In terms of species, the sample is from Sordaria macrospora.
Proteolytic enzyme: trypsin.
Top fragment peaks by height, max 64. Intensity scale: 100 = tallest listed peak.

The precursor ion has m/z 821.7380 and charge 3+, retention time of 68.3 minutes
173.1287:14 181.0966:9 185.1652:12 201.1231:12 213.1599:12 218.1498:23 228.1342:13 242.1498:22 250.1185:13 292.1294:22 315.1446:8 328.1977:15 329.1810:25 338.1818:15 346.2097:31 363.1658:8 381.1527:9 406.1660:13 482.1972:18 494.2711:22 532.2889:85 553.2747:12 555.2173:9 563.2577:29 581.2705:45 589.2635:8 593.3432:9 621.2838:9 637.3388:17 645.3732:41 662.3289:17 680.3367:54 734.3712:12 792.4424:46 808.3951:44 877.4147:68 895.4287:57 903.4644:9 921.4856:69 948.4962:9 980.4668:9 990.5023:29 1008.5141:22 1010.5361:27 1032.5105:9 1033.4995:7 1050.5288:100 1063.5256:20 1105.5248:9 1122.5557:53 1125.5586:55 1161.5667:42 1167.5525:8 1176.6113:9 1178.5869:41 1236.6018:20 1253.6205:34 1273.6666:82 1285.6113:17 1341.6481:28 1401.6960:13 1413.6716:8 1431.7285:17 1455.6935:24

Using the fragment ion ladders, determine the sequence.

The neutral mass is 2462.192 Da for the 3+ precursor at m/z 821.7380.

y series, C-terminal residue first, counted from water plus a proton (19.018):
y2 218.1498: +199.1320 = a mass that would fit A + K
y3 346.2097: +128.0599 = Q
y4 532.2889: +186.0792 = W
y5 645.3732: +113.0843 = L/I
y6 792.4424: +147.0692 = F
y7 921.4856: +129.0432 = E
y8 1050.5288: +129.0432 = E
y9 1178.5869: +128.0581 = Q
y10 1341.6481: +163.0612 = Y
y11 1455.6935: +114.0454 = N
MH+ minus the last y ion: 1007.51 = an unassigned stretch

b series read N-terminus first; origin at a proton (1.007):
b ion 381.1527: +380.1454 = an unassigned stretch
b ion 482.1972: +101.0445 = T
b ion 581.2705: +99.0733 = V
b ion 680.3367: +99.0662 = V
b ion 808.3951: +128.0584 = Q
b ion 895.4287: +87.0336 = S
b ion 1008.5141: +113.0854 = L/I
b ion 1122.5557: +114.0416 = N
b ion 1285.6113: +163.0556 = Y
b ion 1413.6716: +128.0603 = Q

Reading, N- to C-terminus: [380.1454]TVVQSLNYQEEFLWQ[199.1320] (unresolved stretches are given as masses). L = Leu or Ile.

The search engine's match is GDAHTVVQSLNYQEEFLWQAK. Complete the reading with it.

380.1454 = GDAH (calculated 380.144)
199.1320 = AK (calculated 199.132)
Peptide mass: 2462.187 Da (calculated).

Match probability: 0.99
Peak identities: 1050.5288 [y8]; 532.2889 [y4]; 921.4856 [y7]; 877.4147 [b9-H2O]; 895.4287 [b9]; 680.3367 [b7]; 1122.5557 [b11]; 792.4424 [y6]; 581.2705 [b6]; 808.3951 [b8]; 1161.5667 [y9-NH3]; 645.3732 [y5]; 1178.5869 [y9]; 346.2097 [y3]; 563.2577 [b6-H2O]; 990.5023 [b10-H2O]; 1341.6481 [y10]; 329.1810 [y3-NH3]; 1455.6935 [y11]; 218.1498 [y2]; 292.1294 [int. YQ]; 1008.5141 [b10]; 482.1972 [b5]; 662.3289 [b7-H2O]; 1285.6113 [b12]; 328.1977 [y3-H2O]; 338.1818 [int. HTV]; 228.1342 [int. VQ]; 553.2747 [a6]; 201.1231 [y2-NH3]; 1032.5105 [y8-H2O]; 1105.5248 [b11-NH3]; 381.1527 [b4]; 1413.6716 [b13]; 315.1446 [int. WQ]; 1033.4995 [y8-NH3]
Probably co-isolated: VLGTPIDTIITTEDR [z=2] - 213.1599 [b2]; 621.2838 [y5]; 734.3712 [y6]; 948.4962 [y8]; 1063.5256 [y9]; 1176.6113 [y10]; 1273.6666 [y11]; 1431.7285 [y13]